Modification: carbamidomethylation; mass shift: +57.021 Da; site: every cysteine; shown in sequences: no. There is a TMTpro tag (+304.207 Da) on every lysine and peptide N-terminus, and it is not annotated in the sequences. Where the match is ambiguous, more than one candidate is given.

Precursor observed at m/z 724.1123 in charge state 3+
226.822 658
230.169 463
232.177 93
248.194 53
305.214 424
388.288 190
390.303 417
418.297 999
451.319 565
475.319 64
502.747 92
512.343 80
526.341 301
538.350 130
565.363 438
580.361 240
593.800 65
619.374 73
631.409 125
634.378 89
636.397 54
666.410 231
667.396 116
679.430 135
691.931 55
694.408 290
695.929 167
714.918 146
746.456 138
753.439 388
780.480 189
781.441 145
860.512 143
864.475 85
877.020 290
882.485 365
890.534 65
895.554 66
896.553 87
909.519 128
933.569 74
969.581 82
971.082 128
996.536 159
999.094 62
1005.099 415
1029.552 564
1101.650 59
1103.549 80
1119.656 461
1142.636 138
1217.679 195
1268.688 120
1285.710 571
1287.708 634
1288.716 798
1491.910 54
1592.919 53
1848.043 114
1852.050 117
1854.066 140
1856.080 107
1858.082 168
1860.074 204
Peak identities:
| m/z | ion |
|---|---|
| 451.319 | y1 |
| 580.361 | y2 |
| 679.430 | y3 |
| 780.480 | y4 |
| 909.519 | y5 |
| 1119.656 | y7 |
| 877.020 | y11++ |
| 418.297 | b1 |
| 475.319 | b2 |
| 619.374 | b4 |
| 526.341 | b5++ |
| 631.409 | b7++ |
| 695.929 | b8++ |
| 1491.910 | b9 |
| 746.456 | b9++ |
| 860.512 | b11++ |
| 1101.650 | y7-H2O |
| 390.303 | a1 |
| 305.214 | tag ion |
Ranked matches:
1. IGGSKPLETVEK	99%
Formula: C79[13C]21H171N17[15N]6O28 | Calculated mass: 2169.3191 Da | Mass error: -1.8 ppm | Share of listed intensity explained: 35% | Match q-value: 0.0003 | From protein: tRNA modification GTPase MnmE (mnmE, Q6MGL5) | Protein positions: 346-357 | Precursor neutral mass: 2169.315 Da | Order taken from the database: G3-S4, P6-L7
Looks chimeric with: IFESTNK, 2+, precursor 723.93. Ions: b2 565.363, y3 666.410, b3 694.408, y4 753.439, b4 781.441, b5 882.485, b6 996.536, y6 1029.552

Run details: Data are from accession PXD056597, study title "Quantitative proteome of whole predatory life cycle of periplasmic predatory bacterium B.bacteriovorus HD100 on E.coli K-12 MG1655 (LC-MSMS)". The sample material stems from Bdellovibrio bacteriovorus HD100. Recorded for this sample: strain: HD100 and K-12 MG1655; material: cell pellet; genotype: wild type; medium: Ca/HEPES buffer. Proteins were proteolysed with trypsin. Instrument = Orbitrap Fusion Lumos.